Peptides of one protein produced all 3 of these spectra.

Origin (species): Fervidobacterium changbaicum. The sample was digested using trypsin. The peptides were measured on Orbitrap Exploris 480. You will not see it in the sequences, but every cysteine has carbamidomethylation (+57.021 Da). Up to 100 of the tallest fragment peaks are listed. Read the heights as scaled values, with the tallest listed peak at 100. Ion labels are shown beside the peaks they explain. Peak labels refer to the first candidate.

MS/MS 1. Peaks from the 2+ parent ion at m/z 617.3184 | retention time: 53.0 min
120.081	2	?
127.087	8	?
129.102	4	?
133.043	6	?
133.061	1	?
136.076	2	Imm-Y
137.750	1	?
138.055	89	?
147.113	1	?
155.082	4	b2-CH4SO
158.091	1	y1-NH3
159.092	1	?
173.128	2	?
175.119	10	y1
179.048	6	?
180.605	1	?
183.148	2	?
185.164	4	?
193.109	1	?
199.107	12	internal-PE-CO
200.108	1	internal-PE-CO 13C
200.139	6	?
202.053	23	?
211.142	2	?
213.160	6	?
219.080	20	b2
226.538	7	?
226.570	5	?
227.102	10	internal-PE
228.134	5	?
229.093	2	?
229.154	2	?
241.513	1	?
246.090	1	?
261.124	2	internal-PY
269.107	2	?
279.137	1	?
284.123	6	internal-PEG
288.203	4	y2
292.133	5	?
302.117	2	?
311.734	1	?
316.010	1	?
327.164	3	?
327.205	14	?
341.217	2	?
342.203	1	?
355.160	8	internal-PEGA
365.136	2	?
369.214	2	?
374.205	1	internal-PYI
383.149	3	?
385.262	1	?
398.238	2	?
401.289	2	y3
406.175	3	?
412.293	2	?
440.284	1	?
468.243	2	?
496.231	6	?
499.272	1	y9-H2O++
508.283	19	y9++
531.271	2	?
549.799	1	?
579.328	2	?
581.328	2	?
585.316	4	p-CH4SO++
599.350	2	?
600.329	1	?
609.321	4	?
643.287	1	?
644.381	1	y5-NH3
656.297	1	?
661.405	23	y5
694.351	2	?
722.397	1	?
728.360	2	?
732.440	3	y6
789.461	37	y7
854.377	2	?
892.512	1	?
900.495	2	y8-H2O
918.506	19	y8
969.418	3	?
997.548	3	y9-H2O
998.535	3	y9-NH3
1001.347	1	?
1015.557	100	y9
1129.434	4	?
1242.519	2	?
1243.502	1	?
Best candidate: AM(ox)PEGAPYILR (0.99)

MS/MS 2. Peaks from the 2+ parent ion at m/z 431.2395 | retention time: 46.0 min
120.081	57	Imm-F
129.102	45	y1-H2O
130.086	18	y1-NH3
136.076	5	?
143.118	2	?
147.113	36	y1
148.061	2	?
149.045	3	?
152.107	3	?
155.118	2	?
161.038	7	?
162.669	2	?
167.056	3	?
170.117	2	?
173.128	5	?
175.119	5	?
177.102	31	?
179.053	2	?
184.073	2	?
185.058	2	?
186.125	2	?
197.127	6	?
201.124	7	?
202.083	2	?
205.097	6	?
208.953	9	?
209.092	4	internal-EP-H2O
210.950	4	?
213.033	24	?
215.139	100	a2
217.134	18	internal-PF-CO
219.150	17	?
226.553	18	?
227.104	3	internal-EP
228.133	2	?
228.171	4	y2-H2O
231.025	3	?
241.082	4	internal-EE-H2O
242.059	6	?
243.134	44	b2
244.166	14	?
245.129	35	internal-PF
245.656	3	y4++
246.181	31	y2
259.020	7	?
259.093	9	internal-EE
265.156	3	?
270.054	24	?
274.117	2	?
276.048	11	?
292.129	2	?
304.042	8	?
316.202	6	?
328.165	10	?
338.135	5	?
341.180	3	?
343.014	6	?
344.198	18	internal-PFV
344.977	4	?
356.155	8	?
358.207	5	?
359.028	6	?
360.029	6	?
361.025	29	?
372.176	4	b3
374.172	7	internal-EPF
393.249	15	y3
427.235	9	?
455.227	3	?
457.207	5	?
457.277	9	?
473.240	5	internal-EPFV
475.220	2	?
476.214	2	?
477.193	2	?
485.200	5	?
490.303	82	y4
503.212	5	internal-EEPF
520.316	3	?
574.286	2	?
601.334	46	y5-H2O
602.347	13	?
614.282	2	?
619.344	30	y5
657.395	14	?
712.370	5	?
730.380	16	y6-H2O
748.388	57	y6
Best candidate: LEEPFVK (0.99)

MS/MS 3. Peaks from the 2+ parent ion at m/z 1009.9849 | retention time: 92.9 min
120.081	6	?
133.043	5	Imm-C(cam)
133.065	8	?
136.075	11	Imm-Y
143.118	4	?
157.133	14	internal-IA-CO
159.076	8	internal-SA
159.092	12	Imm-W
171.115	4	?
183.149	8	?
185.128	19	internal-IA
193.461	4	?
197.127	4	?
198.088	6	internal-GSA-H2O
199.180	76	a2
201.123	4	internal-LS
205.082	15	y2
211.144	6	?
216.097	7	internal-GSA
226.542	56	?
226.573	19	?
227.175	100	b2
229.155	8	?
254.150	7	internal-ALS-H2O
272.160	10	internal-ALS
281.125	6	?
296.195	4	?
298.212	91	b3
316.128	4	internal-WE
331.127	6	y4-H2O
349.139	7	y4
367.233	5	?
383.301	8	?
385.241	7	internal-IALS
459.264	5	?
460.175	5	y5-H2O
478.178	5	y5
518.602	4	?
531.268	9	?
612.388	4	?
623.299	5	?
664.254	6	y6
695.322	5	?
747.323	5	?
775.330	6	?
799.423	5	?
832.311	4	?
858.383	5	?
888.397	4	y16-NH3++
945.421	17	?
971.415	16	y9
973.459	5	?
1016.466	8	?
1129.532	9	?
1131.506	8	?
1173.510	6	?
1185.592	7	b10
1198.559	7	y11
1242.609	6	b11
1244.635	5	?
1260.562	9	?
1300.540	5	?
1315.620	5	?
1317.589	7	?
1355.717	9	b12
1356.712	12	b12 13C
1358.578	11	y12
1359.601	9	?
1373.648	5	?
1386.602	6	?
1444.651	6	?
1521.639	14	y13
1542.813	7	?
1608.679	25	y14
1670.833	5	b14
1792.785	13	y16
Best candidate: LIALSYCNIHGLWEGSAD (0.99)

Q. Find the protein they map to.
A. Neelaredoxin (CBS1_00150, A0ABX5QUM1).

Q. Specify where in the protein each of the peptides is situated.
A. AMPEGAPYILR (59-69), LEEPFVK (79-85), LIALSYCNIHGLWEGSAD (96-113).

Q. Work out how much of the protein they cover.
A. Of the 118 residues in the protein, the peptides cover 36, or 31%.